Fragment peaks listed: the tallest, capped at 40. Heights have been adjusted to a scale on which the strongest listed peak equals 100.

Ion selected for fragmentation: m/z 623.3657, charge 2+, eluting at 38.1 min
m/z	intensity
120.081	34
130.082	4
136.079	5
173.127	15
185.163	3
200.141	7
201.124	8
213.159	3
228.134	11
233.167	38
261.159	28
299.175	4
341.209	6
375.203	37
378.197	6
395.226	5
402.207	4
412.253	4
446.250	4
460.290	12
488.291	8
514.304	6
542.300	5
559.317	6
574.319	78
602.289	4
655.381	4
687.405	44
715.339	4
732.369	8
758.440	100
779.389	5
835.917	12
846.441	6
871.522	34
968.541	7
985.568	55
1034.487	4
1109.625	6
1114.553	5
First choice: FLNLALPVGSSK (0.99)
Modified residues: none
Calculated monoisotopic mass: 1244.7129 Da
Error: +3.2 ppm
Backbone bonds with an ion: 6 of 11
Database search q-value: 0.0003
Protein: Carboxylesterase 15 (E6C27_scaffold82G001000, A0A5A7V9G7)
Organism: Cucumis melo
Precursor neutral mass: 1244.717 Da
Order not shown by the fragments: F1-L2, P7-V8, G9-K12
Peak identities: 378.197 = y4, 574.319 = y6 +PV, 687.405 = y7 +L, 758.440 = y8 +A, 871.522 = y9 +L, 985.568 = y10 +N, 261.159 = b2 +FL, 375.203 = b3 +N, 488.291 = b4 +L, 559.317 = b5 +A, 968.541 = y10-NH3, 542.300 = b5-NH3, 655.381 = b6-NH3, 233.167 = a2, 460.290 = a4, 200.141 = internal LN-CO, 228.134 = internal LN, 412.253 = internal LNLA, 120.081 = imm F

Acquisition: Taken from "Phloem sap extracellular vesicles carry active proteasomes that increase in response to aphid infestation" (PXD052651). Taxonomy: Cucumis melo var. momordica. Phloem sap EVs purified, processed by automated SP3 on carboxylate magnetic beads, trypsin digested; nanoLC C18 60 min gradient on TripleTOF 6600plus, data-dependent acquisition. Recorded for this sample: material: phloem sap extracellular vesicles. Proteins were digested with trypsin. The spectra were recorded on TripleTOF 5600.